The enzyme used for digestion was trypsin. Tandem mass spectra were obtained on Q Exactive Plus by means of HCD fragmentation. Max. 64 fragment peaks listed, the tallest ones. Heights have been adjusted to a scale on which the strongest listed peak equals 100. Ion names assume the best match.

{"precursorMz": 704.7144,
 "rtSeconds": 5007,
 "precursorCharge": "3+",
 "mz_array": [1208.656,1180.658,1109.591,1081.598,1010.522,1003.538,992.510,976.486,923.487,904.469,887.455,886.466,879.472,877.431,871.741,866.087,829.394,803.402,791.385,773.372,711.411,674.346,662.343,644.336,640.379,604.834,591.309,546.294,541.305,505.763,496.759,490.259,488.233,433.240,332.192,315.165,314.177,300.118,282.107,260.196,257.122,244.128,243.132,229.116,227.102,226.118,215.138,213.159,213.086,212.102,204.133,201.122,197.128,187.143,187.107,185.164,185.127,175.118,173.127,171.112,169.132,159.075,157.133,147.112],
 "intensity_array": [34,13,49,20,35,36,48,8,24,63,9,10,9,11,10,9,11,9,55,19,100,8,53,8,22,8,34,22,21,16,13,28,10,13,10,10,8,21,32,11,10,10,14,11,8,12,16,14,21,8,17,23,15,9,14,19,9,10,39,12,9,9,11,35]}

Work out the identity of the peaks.
147.112 y1; 204.133 y2; 332.192 y3; 433.240 y4; 490.259 y5; 591.309 y6; 662.343 y7; 791.385 y8; 904.469 y9; 1003.538 y10; 541.305 b5; 640.379 b6; 711.411 b7; 923.487 b9; 1010.522 b10; 505.763 b10²⁺; 1109.591 b11; 1208.656 b12; 604.834 b12²⁺; 187.107 y2-NH3; 315.165 y3-NH3; 644.336 y7-H2O; 773.372 y8-H2O; 886.466 y9-H2O; 992.510 b10-H2O; 496.759 b10-H2O²⁺; 546.294 b11-H2O²⁺; 1081.598 a11; 1180.658 a12; 159.075 int TG; 171.112 int VA; 185.164 int VI-CO; 213.086 int PD; 213.159 int VI; 215.138 int IE-CO; 243.132 int IE; 282.107 int PDS-H2O; 300.118 int PDS

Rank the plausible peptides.
ARVVDVAPDSVVIEATGTQGK, 0.99

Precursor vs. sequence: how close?
m/z (calc) = 704.7147; error = -0.4 ppm.

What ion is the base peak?
You are looking at b7 at m/z 711.411, which corresponds to the first 7 residues (ARVVDVA), charge 1+.

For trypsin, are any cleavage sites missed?
Yes, 1: after R2.

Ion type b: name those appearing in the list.
b5, b6, b7, b9, b10, b11 and b12.